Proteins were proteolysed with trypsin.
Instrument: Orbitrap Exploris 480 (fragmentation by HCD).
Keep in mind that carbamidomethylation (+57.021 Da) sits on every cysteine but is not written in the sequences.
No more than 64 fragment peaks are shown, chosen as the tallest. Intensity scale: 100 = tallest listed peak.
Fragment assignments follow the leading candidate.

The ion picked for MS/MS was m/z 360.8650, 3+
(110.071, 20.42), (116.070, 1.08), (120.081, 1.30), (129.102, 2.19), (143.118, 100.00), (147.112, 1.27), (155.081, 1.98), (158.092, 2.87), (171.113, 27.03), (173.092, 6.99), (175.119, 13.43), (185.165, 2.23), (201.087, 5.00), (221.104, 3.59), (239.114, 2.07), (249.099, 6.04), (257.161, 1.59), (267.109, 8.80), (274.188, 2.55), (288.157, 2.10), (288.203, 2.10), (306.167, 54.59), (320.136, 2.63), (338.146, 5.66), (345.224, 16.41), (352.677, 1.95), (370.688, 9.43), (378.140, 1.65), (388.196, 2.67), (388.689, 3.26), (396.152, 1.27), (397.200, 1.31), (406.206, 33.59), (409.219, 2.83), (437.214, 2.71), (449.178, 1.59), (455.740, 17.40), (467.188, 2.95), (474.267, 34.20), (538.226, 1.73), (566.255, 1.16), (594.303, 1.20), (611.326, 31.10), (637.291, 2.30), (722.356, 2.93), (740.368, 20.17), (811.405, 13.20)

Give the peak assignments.
y1 +R	175.119
y2 +V	274.188
y3 +A	345.224
y4 +E	474.267
y5 +H	611.326
y5^2	306.167
y6 +E	740.368
y6^2	370.688
y7 +A	811.405
y7^2	406.206
y8^2 +V	455.740
b2 +GL	171.113
y1-NH3	158.092
y2-NH3	257.161
y5-NH3	594.303
y6-H2O	722.356
y7-H2O^2	397.200
a2	143.118
int AE-CO	173.092
int AE	201.087
int EH-CO	239.114
int EH-H2O	249.099
int EH	267.109
int AEH-H2O	320.136
int AEH	338.146
int EHE-H2O	378.140
int EHE	396.152
int VAEH	437.214
int AEHE	467.188
Imm-H	110.071

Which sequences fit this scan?
GLVAEHEAVR
P(correct): 99%
Other contenders: nothing close

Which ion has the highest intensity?
The peak at m/z 143.118 is the ion a2, which here means the first 2 residues (GL), charge 1+, minus CO.